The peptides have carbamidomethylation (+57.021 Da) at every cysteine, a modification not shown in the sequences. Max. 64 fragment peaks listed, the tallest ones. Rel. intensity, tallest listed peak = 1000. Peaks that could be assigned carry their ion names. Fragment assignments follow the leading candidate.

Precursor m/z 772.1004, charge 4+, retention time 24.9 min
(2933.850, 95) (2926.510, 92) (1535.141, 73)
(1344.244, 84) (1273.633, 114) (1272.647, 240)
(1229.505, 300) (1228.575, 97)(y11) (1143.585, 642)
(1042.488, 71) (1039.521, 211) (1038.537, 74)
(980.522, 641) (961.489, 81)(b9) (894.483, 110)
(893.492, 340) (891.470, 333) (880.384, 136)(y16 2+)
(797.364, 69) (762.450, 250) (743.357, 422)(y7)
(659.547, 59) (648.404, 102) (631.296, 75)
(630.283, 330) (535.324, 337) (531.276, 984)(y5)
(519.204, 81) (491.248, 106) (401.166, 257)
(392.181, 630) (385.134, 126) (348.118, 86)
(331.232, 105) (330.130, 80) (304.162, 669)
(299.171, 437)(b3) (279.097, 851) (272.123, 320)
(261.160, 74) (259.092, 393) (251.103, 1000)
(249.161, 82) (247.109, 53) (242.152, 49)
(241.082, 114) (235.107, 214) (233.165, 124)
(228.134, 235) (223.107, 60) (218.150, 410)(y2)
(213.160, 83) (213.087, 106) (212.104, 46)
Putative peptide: ALNIDFSSLYSDPDGDFPNHHPDPSEAK, probability 90%
Formula: C136H193N35O48 | Precursor error: -0.4 ppm | Intensity explained: 20% | Bonds covered: 7 of 27 | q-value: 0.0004 | Stretches of unproven order: A1-N3, I4-L9, Y10-D12, P13-F17, P18-H21, P22-D23, P24-E26, A27-K28

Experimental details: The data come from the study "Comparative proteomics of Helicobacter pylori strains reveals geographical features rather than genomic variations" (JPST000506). Protease used: trypsin.